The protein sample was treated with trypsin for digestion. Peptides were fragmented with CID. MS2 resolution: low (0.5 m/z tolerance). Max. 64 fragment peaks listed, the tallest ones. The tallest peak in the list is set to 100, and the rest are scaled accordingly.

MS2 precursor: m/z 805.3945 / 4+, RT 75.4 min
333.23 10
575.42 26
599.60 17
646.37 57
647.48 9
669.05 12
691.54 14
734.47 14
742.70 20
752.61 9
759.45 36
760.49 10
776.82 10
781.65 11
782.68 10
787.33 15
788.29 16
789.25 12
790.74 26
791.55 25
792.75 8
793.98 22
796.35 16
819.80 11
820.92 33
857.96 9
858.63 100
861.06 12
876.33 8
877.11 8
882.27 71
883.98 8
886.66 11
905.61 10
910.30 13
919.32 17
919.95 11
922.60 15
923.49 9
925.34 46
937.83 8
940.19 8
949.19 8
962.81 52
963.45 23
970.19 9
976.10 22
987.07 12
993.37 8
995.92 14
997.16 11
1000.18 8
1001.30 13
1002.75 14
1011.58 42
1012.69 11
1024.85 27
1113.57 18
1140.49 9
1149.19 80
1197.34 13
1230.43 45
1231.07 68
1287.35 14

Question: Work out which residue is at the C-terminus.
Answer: Lysine [K].

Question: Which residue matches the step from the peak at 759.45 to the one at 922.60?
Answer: The gap equals 163.15 and corresponds to tyrosine (Y), which has a residue mass of 163.06.

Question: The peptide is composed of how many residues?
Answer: Its length is 30 residues.

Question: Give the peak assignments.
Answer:
m/z 333.23: y3 +DAK
m/z 575.42: y5 +EL
m/z 646.37: y6 +A
m/z 759.45: y7 +L
m/z 922.60: y8 +Y
m/z 993.37: y9 +A
m/z 1140.49: y10 +M[Oxidation]
m/z 599.60: y11++ +G
m/z 691.54: y13++ +IA
m/z 876.33: y17++
m/z 669.05: b12++
m/z 734.47: b13++ +M
m/z 883.98: b16++ +IGE
m/z 919.32: b17++ +A
m/z 976.10: b18++ +I
m/z 1011.58: b19++ +A
m/z 1113.57: b21++ +GM[Oxidation]
m/z 1149.19: b22++ +A
m/z 1230.43: b23++ +Y
m/z 1287.35: b24++ +L
m/z 819.80: b15++ or y16++
m/z 647.48: y6 isotope
m/z 760.49: y7 isotope
m/z 923.49: y8 isotope

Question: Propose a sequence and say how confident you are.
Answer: VLTEAGTKEDEYMIGEAIAGM[Oxidation]AYLAELDAK
How sure: very strong
Next best: none

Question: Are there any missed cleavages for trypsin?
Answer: Yes, 1; the enzyme did not cut after K8.

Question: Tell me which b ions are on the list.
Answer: b12, b13, b16, b17, b18, b19, b21, b22, b23 and b24.

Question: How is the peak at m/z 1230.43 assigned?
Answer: The peak at m/z 1230.43 is assigned to b23++, which represents the first 23 residues (VLTEAGTKEDEYMIGEAIAGMAY), charge 2+.